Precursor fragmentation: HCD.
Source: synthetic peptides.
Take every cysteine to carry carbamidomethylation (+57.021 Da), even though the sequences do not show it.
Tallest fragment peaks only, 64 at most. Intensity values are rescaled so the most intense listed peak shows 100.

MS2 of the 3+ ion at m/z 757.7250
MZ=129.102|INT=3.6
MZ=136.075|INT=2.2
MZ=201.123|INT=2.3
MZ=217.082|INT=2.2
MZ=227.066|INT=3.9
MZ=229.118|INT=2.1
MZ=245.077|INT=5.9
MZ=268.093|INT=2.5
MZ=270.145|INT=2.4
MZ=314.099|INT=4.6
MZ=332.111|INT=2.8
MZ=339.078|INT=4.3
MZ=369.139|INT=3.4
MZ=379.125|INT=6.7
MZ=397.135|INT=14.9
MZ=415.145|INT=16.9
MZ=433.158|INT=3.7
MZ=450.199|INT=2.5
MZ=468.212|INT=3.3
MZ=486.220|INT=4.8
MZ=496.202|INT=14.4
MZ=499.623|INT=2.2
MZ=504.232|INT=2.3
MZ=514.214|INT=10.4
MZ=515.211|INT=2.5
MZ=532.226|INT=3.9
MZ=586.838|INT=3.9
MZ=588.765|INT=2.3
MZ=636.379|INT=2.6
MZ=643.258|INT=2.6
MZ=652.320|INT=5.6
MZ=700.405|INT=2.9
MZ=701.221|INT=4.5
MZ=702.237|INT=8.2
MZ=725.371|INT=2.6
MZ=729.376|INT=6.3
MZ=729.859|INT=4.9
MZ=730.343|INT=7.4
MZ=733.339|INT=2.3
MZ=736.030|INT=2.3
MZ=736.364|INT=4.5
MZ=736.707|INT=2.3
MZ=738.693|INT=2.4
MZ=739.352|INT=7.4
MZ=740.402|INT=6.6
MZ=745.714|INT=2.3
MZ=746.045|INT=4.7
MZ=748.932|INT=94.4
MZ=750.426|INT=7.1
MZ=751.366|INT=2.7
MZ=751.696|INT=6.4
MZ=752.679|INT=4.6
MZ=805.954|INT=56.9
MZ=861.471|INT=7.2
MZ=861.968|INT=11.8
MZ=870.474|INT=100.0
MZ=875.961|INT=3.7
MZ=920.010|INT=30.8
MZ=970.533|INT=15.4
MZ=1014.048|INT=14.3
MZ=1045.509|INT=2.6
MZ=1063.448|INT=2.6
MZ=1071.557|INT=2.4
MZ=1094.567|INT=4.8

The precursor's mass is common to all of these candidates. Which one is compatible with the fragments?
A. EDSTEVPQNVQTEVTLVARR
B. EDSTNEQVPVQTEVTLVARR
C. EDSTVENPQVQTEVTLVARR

Answer C: EDSTVENPQVQTEVTLVARR. For the b and y ions, the match counts are 10 for A, 9 for B and 14 for C.

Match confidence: secure
Interpreted peaks: {"internal TV": 201.123, "a2": 217.082, "b2-H2O": 227.066, "internal VE": 229.118, "b2": 245.077, "b3-H2O": 314.099, "b3": 332.111, "b4-H2O": 415.145, "b4": 433.158, "a5": 504.232, "b5-H2O": 514.214, "b5": 532.226, "y10^2+": 586.838, "y11^2+": 636.379, "b6-H2O": 643.258, "y12^2+": 700.405, "y13^2+": 748.932, "y14^2+": 805.954, "y15-H2O^2+": 861.471, "y15-NH3^2+": 861.968, "y15^2+": 870.474, "y16^2+": 920.010, "y17^2+": 970.533, "y18^2+": 1014.048, "y19^2+": 1071.557}